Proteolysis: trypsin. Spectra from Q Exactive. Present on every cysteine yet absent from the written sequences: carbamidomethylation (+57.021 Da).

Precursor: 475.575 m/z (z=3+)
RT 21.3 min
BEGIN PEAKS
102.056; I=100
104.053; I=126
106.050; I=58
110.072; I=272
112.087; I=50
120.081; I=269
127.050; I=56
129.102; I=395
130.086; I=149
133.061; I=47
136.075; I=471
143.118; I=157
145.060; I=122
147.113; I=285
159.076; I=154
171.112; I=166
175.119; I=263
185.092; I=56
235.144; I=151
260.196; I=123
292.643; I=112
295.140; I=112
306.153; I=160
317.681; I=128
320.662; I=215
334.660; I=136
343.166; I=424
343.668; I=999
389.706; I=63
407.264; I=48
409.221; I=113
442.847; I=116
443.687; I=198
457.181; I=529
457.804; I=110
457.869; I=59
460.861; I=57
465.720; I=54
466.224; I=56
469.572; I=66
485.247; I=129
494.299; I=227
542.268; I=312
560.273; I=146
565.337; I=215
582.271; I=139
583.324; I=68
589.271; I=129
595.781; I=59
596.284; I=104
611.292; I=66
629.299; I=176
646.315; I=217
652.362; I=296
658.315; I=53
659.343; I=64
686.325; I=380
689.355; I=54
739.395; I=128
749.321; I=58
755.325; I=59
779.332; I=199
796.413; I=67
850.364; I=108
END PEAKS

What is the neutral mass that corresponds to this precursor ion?
First m/z − 1.00728, then × 3: 1423.703 Da.

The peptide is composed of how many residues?
15 residues long.

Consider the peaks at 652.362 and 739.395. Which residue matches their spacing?
The match is serine (S): gap 87.033, residue mass 87.032.

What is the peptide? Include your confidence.
RPSSGGSGSSASFIK
Reliability: firm, 99%

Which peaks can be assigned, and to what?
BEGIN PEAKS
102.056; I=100 [?]
104.053; I=126 [?]
106.050; I=58 [?]
110.072; I=272 [?]
112.087; I=50 [immonium R-NH3]
120.081; I=269 [immonium F]
127.050; I=56 [internal SG-H2O]
129.102; I=395 [y1-H2O]
130.086; I=149 [y1-NH3]
133.061; I=47 [?]
136.075; I=471 [?]
143.118; I=157 [?]
145.060; I=122 [internal SG]
147.113; I=285 [y1]
159.076; I=154 [internal SA]
171.112; I=166 [?]
175.119; I=263 [?]
185.092; I=56 [internal PS]
235.144; I=151 [?]
260.196; I=123 [y2]
292.643; I=112 [?]
295.140; I=112 [?]
306.153; I=160 [b7-H2O++]
317.681; I=128 [y6-H2O++]
320.662; I=215 [?]
334.660; I=136 [b8-H2O++]
343.166; I=424 [?]
343.668; I=999 [b8++]
389.706; I=63 [y8-H2O++]
407.264; I=48 [y3]
409.221; I=113 [?]
442.847; I=116 [?]
443.687; I=198 [?]
457.181; I=529 [?]
457.804; I=110 [?]
457.869; I=59 [?]
460.861; I=57 [?]
465.720; I=54 [?]
466.224; I=56 [b11++]
469.572; I=66 [precursor-H2O+++]
485.247; I=129 [b5]
494.299; I=227 [y4]
542.268; I=312 [b6]
560.273; I=146 [?]
565.337; I=215 [y5]
582.271; I=139 [?]
583.324; I=68 [?]
589.271; I=129 [?]
595.781; I=59 [?]
596.284; I=104 [?]
611.292; I=66 [b7-H2O]
629.299; I=176 [b7]
646.315; I=217 [?]
652.362; I=296 [y6]
658.315; I=53 [?]
659.343; I=64 [?]
686.325; I=380 [b8]
689.355; I=54 [?]
739.395; I=128 [y7]
749.321; I=58 [?]
755.325; I=59 [?]
779.332; I=199 [?]
796.413; I=67 [y8]
850.364; I=108 [?]
END PEAKS

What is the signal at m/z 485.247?
m/z 485.247 is b5: the first 5 residues (RPSSG), charge 1+.

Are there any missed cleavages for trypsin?
Zero.

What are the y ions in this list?
y1, y2, y3, y4, y5, y6, y7 and y8.